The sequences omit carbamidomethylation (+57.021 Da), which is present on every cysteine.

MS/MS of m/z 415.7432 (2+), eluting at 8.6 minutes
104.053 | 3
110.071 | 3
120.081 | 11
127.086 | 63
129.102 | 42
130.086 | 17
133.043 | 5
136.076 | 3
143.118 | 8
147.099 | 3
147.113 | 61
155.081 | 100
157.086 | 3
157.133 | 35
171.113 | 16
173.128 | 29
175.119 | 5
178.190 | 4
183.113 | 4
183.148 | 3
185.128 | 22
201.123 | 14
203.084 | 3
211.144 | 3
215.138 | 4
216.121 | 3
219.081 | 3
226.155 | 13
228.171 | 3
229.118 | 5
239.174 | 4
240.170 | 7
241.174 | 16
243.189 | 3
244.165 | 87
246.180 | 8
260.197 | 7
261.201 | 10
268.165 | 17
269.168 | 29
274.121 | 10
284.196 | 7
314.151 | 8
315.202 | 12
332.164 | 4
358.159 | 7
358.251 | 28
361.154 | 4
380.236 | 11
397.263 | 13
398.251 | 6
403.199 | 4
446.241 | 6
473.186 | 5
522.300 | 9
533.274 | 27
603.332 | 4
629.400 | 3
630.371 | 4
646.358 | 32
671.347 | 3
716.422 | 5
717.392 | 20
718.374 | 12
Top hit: LALSMAPK (confidence 0.99)
Calculated mass: 829.4732 Da
Share of listed intensity explained: 43%
Bond coverage: 7 of 7
Measured neutral mass: 829.472 Da
Residues the ladder does not order: none
Fragment matches: 147.113 = y1, 244.165 = y2, 315.202 = y3, 446.241 = y4, 533.274 = y5, 646.358 = y6, 717.392 = y7, 185.128 = b2, 129.102 = y1-H2O, 130.086 = y1-NH3, 226.155 = y2-H2O, 157.133 = a2, 314.151 = int. LSM-H2O, 332.164 = int. LSM, 403.199 = int. ALSM, 104.053 = M immonium

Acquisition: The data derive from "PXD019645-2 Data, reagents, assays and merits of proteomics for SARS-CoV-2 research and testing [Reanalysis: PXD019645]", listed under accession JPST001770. The digest was prepared with trypsin. Which instrument? Orbitrap Fusion Lumos.